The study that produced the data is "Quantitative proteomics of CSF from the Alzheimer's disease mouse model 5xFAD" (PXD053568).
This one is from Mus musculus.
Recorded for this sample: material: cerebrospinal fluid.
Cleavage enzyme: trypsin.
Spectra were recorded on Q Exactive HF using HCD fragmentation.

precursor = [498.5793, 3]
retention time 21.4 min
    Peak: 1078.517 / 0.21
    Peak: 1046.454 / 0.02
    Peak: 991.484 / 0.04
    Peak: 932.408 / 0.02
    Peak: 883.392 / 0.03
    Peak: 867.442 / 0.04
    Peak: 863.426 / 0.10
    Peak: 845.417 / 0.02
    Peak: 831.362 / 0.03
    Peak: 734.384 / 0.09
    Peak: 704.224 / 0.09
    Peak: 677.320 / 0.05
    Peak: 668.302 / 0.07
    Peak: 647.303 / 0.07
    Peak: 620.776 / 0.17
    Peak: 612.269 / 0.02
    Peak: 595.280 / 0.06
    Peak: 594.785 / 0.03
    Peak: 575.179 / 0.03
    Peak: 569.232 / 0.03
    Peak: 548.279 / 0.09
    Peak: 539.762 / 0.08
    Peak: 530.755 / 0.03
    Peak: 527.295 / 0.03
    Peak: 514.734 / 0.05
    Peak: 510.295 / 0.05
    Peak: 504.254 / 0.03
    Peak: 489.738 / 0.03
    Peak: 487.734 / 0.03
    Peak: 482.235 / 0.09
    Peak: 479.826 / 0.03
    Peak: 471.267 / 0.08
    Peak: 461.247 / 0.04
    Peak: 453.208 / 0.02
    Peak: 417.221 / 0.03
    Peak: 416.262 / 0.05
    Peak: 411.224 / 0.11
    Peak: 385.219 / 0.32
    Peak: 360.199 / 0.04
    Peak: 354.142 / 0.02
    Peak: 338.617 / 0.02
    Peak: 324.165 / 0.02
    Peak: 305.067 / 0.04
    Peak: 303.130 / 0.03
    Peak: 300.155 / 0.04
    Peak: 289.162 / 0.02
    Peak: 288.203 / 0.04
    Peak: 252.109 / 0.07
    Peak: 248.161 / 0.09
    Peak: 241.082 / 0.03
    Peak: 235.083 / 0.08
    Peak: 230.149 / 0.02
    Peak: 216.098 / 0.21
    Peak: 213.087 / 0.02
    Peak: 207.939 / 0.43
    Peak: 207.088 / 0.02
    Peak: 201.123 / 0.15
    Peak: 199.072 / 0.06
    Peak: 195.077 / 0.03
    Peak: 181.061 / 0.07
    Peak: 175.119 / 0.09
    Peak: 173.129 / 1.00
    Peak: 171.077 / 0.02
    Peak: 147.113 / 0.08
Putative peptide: SISQSQESHVYTK, probability 99%
PTMs: none; Molecular formula: C63H100N18O24; Monoisotopic mass: 1492.7158 Da; Error: +0.2 ppm; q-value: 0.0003; Organism: Mus musculus; Observed mass: 1492.716 Da; Cleavage: one end was not made by the enzyme
Explained peaks:
- y1, 147.113
- a2, 173.129
- b2, 201.123
- int(SQ), 216.098
- y2-H2O, 230.149
- y2, 248.161
- int(SQS), 303.130
- int(SHV), 324.165
- int(ESH), 354.142
- y3, 411.224
- int(ESHV), 453.208
- y8-NH3++, 487.734
- y4, 510.295
- y9-H2O++, 530.755
- y9++, 539.762
- y10-H2O++, 594.785
- y10-NH3++, 595.280
- y11++, 647.303
- y6, 734.384
- y7-H2O, 845.417
- y7, 863.426
- y8, 991.484
- y9, 1078.517